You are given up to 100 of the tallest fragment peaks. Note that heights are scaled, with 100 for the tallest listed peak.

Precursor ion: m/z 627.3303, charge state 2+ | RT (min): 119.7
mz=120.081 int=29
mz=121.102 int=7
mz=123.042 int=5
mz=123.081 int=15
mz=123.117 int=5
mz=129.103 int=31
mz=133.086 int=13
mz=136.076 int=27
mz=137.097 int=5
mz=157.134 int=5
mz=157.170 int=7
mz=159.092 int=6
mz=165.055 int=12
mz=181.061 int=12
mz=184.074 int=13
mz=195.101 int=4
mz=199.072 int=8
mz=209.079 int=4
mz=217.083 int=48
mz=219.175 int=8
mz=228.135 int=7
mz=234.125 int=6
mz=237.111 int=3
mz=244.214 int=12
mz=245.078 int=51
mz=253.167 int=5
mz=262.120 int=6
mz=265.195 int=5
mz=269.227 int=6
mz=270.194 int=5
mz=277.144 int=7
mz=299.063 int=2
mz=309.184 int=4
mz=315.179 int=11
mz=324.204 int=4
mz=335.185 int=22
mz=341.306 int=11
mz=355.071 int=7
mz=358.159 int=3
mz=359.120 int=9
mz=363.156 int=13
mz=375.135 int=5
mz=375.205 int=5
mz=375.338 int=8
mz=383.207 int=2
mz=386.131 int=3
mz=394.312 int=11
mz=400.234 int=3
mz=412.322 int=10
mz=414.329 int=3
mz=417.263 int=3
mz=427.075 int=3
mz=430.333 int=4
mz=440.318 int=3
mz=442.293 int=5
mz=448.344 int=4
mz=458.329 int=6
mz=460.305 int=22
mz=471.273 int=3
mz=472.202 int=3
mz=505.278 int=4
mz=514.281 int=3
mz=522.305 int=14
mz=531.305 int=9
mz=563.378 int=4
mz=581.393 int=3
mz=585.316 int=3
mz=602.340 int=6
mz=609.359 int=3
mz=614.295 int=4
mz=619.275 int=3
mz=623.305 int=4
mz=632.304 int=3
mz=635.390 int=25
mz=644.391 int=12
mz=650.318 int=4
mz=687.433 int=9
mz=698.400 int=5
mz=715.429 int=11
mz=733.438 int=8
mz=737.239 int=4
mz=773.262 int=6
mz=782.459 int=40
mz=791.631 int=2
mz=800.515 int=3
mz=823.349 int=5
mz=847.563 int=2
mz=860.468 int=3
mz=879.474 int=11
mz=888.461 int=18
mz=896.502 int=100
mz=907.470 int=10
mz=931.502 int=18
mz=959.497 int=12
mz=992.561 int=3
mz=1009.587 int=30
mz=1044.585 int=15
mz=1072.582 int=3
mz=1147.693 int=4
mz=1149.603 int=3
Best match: DEINFLRALY
Est. probability: 99%
PTMs: none; Chemical formula: C58H88N14O17; Monoisotopic mass: 1252.6452 Da; Precursor error: +0.7 ppm; Matched intensity: 50%; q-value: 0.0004; Neutral mass: 1252.646 Da; Residues whose order the peaks leave open: D1-E2
Peak labels: 120.08 is immonium F; 136.08 is immonium Y; 217.08 is a2+; 228.14 is internal IN; 234.13 is internal NF-CO; 245.08 is b2+; 262.12 is internal NF; 270.19 is internal LR; 358.16 is b3+; 375.21 is internal INF; 417.26 is internal FLR; 472.20 is b4+; 505.28 is y4-NH3+; 522.31 is y4+; 531.31 is internal NFLR; 619.28 is b5+; 635.39 is y5+; 782.46 is y6+; 860.47 is a7+; 879.47 is y7-NH3+; 888.46 is b7+; 896.50 is y7+; 931.50 is a8+; 959.50 is b8+; 992.56 is y8-NH3+; 1009.59 is y8+; 1044.59 is a9+; 1072.58 is b9+

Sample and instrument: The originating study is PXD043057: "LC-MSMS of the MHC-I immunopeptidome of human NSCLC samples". Organism: Homo sapiens. Sample conditions: material: lung tumor tissue; clinical group: non-small cell lung carcinoma; extract: MHC class I immunoprecipitation (W6/32), eluted peptides. Protease: none. The instrument used was orbitrap.